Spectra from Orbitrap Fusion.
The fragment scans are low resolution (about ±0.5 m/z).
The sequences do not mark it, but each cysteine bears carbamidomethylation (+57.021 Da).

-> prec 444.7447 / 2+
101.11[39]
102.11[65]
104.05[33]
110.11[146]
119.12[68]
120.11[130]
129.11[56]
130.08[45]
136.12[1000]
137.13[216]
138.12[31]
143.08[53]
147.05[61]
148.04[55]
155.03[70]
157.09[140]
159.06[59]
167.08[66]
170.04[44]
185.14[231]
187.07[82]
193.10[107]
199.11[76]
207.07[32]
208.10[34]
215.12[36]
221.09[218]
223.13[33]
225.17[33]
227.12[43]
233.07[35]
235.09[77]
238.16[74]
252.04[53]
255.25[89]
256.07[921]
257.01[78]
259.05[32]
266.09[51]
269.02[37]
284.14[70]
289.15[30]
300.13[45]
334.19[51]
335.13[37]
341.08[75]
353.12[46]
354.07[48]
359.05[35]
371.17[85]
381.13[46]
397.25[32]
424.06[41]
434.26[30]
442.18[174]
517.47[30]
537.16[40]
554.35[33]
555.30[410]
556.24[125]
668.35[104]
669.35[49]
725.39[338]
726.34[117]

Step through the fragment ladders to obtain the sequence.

The neutral mass of the precursor (m/z 444.7447, 2+) is 887.475 Da.

The y ions, taken from the C-terminus, build up from water plus a proton (19.018):
y(n) 185.14: +166.12 = a stretch that the mass alone does not identify
y(n) 256.07: +70.93 = A
y(n) 371.17: +115.10 = D
y(n) 442.18: +71.01 = A
y(n) 555.30: +113.12 = L/I
y(n) 668.35: +113.05 = L/I
y(n) 725.39: +57.04 = G
From the end of the y ladder to the whole peptide (MH+): 163.09 = Y

Starting from a proton (1.007), the b series reads from the N-terminus:
b2 221.09: +220.08 = a mass that would fit G + Y
b3 334.19: +113.10 = L/I

Reading, N- to C-terminus: YGLLADA<166.12> (unresolved stretches are given as masses). Each L may be isoleucine.

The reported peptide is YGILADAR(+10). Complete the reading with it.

- R(+10): calculated 166.109, observed 166.12
The peptide's calculated mass is 887.474 Da.

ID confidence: very strong, 99%
Annotation: {"y1 +R(+10)": 185.14, "y2 +A": 256.07, "y3 +D": 371.17, "y4 +A": 442.18, "y5 +L": 555.30, "y6 +I": 668.35, "y7 +G": 725.39, "b2 +YG": 221.09, "b3 +I": 334.19, "y1-H2O": 167.08, "y2-H2O": 238.16, "y3-H2O": 353.12, "a2": 193.10, "y5 isotope": 556.24, "y6 isotope": 669.35, "y7 isotope": 726.34}